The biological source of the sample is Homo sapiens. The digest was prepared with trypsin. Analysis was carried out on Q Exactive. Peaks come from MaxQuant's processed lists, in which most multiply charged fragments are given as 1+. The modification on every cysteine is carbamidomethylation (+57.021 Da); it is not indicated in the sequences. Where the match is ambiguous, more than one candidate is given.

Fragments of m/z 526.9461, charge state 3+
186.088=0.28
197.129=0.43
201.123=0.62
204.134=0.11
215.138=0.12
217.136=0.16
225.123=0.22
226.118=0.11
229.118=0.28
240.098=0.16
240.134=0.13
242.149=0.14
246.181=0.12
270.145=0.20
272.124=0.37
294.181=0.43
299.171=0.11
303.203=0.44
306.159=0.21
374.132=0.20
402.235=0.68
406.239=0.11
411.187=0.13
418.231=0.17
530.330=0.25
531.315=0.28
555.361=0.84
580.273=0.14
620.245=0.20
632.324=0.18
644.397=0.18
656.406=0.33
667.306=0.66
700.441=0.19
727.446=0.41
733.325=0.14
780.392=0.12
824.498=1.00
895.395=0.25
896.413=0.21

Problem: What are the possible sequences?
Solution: NALQQENHIIDGVK - high, 99%

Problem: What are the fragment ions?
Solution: 186.088 b2 | 246.181 y2 | 272.124 internal-DGV | 299.171 b3 | 303.203 y3 | 418.231 y4 | 531.315 y5 | 632.324 y11-NH3^2 | 644.397 y6 | 667.306 b6-NH3